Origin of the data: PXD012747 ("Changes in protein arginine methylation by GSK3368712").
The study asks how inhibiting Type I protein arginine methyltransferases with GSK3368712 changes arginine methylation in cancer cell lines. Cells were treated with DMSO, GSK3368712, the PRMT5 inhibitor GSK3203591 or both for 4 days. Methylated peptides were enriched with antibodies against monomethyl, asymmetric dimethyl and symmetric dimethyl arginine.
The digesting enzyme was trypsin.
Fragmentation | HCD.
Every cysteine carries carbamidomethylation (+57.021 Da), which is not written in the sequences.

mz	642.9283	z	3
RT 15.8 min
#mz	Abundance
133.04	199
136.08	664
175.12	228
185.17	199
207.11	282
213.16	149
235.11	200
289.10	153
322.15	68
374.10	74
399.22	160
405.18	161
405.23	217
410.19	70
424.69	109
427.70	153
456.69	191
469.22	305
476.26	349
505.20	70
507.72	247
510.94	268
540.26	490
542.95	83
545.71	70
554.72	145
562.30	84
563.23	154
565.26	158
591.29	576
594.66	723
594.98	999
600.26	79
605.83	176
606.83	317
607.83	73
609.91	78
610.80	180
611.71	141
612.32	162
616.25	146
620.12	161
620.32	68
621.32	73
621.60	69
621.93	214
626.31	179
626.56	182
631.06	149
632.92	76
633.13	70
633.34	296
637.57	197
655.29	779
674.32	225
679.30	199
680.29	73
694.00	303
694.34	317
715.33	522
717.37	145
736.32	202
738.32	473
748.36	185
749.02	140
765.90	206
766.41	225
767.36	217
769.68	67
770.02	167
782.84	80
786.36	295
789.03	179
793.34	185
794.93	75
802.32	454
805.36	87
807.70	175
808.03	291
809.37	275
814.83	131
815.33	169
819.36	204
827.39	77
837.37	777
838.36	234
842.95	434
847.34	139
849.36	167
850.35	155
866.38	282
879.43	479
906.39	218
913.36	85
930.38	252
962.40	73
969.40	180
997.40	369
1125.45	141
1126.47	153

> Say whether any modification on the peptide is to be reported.
Yes. Reportable: methylation on R4, oxidation on M11 and oxidation on M15.

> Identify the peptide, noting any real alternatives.
YACR(+14.02)GGGTCQM(+15.99)DAFM(+15.99)R 99%

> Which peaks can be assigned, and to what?
175.12 [y1]; 322.15 [y2]; 469.22 [y3]; 540.26 [y4]; 655.29 [y5]; 802.32 [y6]; 930.38 [y7]; 545.71 [y8++]; 235.11 [b2]; 565.26 [b4]; 679.30 [b6]; 736.32 [b7]; 837.37 [b8]; 997.40 [b9]; 1125.45 [b10]; 563.23 [b10++]; 405.23 [y3-CH4SO]; 476.26 [y4-CH4SO]; 591.29 [y5-CH4SO]; 738.32 [y6-CH4SO]; 866.38 [y7-CH4SO]; 913.36 [y7-NH3]; 456.69 [y7-H2O++]; 819.36 [b8-H2O]; 410.19 [b8-H2O++]; 554.72 [b10-NH3++]; 207.11 [a2]; 809.37 [a8]; 969.40 [a9]; 621.60 [precursor-CH4SO+++]; 133.04 [C(cam) immonium]; 136.08 [Y immonium]

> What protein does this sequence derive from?
Oxysterols receptor LXR-beta (NR1H2, P55055), residues 123 to 138.

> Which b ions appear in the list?
b2, b4, b6, b7, b8, b9 and b10.